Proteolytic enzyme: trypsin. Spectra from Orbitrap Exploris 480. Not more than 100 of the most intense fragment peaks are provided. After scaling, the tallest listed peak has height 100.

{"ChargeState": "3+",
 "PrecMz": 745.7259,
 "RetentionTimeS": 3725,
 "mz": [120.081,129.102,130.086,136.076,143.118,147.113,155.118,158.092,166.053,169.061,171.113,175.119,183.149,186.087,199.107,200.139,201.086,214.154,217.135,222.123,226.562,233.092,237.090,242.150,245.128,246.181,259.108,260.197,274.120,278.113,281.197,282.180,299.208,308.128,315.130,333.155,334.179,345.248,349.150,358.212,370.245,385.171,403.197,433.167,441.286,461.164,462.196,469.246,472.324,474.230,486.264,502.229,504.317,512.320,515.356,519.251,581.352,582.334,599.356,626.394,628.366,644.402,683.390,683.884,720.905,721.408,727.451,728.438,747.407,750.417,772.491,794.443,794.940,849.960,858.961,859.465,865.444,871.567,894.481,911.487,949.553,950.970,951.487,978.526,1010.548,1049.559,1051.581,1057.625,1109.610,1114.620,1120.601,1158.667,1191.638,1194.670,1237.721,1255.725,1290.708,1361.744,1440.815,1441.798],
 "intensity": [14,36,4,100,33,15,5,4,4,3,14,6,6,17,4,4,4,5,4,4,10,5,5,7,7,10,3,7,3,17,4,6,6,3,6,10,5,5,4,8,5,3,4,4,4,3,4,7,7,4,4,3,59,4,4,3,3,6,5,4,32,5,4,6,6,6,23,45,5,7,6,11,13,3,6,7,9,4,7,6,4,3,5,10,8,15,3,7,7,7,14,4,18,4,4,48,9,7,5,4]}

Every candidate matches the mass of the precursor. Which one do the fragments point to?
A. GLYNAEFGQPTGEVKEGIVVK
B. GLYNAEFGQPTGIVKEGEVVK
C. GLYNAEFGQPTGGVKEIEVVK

It's A: GLYNAEFGQPTGEVKEGIVVK.

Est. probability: 99%
Fragment matches:
| m/z | ion |
|---|---|
| 147.113 | y1+ |
| 246.181 | y2+ |
| 345.248 | y3+ |
| 515.356 | y5+ |
| 644.402 | y6+ |
| 772.491 | y7+ |
| 871.567 | y8+ |
| 1057.625 | y10+ |
| 1158.667 | y11+ |
| 1255.725 | y12+ |
| 628.366 | y12++ |
| 1440.815 | y14+ |
| 720.905 | y14++ |
| 794.443 | y15++ |
| 858.961 | y16++ |
| 894.481 | y17++ |
| 171.113 | b2+ |
| 334.179 | b3+ |
| 519.251 | b5+ |
| 129.102 | y1-H2O+ |
| 130.086 | y1-NH3+ |
| 626.394 | y6-H2O+ |
| 1237.721 | y12-H2O+ |
| 683.390 | y13-H2O++ |
| 683.884 | y13-NH3++ |
| 849.960 | y16-H2O++ |
| 502.229 | b5-NH3+ |
| 143.118 | a2+ |
| 315.130 | int(NAE) |
| 333.155 | int(FGQ) |
| 349.150 | int(YNA) |
| 385.171 | int(PTGE) |
| 462.196 | int(NAEF) |
| 120.081 | F immonium |
| 136.076 | Y immonium |
| 721.408 | y14++ isotope |
| 794.940 | y15++ isotope |
| 859.465 | y16++ isotope |